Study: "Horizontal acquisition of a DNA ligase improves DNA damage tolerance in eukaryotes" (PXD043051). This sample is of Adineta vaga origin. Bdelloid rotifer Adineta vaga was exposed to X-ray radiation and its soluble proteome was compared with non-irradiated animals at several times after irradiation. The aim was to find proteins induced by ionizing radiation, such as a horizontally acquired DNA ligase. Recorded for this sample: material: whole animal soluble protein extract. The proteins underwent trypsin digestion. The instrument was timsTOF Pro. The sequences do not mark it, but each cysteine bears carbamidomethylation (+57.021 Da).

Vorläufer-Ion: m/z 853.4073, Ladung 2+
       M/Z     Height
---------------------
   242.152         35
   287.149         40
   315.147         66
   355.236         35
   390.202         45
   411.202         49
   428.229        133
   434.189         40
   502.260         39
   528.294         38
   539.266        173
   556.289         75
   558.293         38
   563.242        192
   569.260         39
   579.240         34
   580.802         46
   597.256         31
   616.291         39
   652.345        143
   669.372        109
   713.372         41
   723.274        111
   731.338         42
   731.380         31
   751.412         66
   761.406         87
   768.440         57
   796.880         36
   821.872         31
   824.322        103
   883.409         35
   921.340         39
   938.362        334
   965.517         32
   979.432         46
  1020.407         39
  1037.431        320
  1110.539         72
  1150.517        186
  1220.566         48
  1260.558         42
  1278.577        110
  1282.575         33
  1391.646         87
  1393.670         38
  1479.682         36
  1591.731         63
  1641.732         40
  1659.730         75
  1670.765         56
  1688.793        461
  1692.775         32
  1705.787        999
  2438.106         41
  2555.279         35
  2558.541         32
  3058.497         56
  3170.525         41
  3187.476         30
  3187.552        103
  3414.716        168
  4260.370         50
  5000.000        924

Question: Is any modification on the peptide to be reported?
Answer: None.

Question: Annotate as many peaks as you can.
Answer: y(4) at 563.242 | y(5) +C at 723.274 | y(6) +T at 824.322 | y(7) +N at 938.362 | y(8) +V at 1037.431 | y(9) +L at 1150.517 | y(10) +Q at 1278.577 | b(2) +QW at 315.147 | b(3) +L at 428.229 | b(4) +Q at 556.289 | b(5) +L at 669.372 | b(6) +V at 768.440 | y(7)-NH3 at 921.340 | y(8)-NH3 at 1020.407 | y(10)-H2O at 1260.558 | b(3)-NH3 at 411.202 | b(4)-NH3 at 539.266 | b(5)-NH3 at 652.345 | b(6)-NH3 at 751.412 | b(8)-H2O at 965.517 | a(2) at 287.149 | a(4) at 528.294 | prec at 1705.787 | int LQL at 355.236

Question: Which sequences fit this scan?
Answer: QWLQLVNTCPMCR (0.99)

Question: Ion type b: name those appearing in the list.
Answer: b2, b3, b4, b5 and b6.

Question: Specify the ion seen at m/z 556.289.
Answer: m/z 556.289 represents b(4), namely the first 4 residues (QWLQ), charge 1+.